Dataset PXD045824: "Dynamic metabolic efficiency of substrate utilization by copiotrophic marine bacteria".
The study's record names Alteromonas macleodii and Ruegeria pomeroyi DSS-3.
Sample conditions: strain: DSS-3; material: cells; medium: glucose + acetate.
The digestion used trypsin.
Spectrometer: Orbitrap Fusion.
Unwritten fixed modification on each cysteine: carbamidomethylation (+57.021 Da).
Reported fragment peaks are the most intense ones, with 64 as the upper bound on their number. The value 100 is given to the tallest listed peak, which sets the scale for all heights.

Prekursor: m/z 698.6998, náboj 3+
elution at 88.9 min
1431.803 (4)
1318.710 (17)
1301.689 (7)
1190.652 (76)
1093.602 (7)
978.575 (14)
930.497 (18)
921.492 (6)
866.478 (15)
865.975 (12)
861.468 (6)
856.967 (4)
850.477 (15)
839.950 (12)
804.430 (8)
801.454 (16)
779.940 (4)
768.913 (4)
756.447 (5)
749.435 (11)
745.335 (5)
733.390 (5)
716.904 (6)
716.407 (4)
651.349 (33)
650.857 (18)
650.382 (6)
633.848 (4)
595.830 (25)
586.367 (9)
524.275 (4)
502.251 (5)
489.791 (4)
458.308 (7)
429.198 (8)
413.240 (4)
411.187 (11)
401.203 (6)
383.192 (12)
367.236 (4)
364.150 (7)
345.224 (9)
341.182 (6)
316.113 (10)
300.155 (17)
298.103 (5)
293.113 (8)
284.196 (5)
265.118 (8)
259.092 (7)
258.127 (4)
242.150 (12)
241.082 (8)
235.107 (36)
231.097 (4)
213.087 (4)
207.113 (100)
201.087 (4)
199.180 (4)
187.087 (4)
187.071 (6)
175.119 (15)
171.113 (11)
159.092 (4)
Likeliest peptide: AYEEGLIQPDKTYQIGIR, confident, 99%
Elemental formula: C94H148N24O30
Theoretical neutral mass: 2093.0793 Da
Bond coverage: 14 of 17
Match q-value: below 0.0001
From protein: Agmatinase (speB-2, Q5LQM4)
Taxon: Ruegeria pomeroyi
Neutral mass: 2093.078 Da
Matched peaks: y1 (175.119); y3 (345.224); y4 (458.308); y5 (586.367); y6 (749.435); y7 (850.477); y8 (978.575); y8++ (489.791); y9 (1093.602); y10 (1190.652); y10++ (595.830); y11 (1318.710); y12 (1431.803); y12++ (716.407); y14++ (801.454); y15++ (865.975); y16++ (930.497); b2 (235.107); b3 (364.150); y11-NH3 (1301.689); y11-H2O++ (650.857); y11-NH3++ (651.349); y15-H2O++ (856.967); y16-H2O++ (921.492); a2 (207.113); int GL (171.113); int EG (187.071); int PD (213.087); int EE-CO (231.097); int EE-H2O (241.082); int IQ (242.150); int EE (259.092); int TY (265.118); int GLI (284.196); int YE (293.113); int EEG-H2O (298.103); int EGL (300.155); int EEG (316.113); int PDK (341.182); int EGLI (413.240); int EEGL (429.198); y12++ isotope (716.904); y15++ isotope (866.478)